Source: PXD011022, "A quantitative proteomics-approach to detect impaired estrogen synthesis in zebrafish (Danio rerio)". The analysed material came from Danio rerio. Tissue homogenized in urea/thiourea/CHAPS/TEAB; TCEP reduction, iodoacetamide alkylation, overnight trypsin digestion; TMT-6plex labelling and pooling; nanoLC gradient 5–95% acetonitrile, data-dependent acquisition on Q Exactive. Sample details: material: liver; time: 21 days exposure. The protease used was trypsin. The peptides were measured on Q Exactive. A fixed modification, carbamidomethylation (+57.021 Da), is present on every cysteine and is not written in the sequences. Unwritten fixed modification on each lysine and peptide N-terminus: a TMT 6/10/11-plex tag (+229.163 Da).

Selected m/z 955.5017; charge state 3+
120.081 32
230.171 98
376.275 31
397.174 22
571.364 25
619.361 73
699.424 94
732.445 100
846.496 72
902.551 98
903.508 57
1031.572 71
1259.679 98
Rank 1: IVEQFGQIDIMCNNAGIINEK
P(correct): 0.99
Not ruled out: none found
Modifications: only the fixed ones
Formula: C119[13C]8H208N30[15N]2O38S2
Share of listed intensity explained: 97%
Measured neutral mass: 2863.483 Da
Marked peaks:
120.081  immonium F
230.171  cleaved tag
376.275  y1
571.364  b3
619.361  y3
699.424  b4
732.445  y4
846.496  b5
902.551  y6
903.508  b6
1031.572  b7
1259.679  b9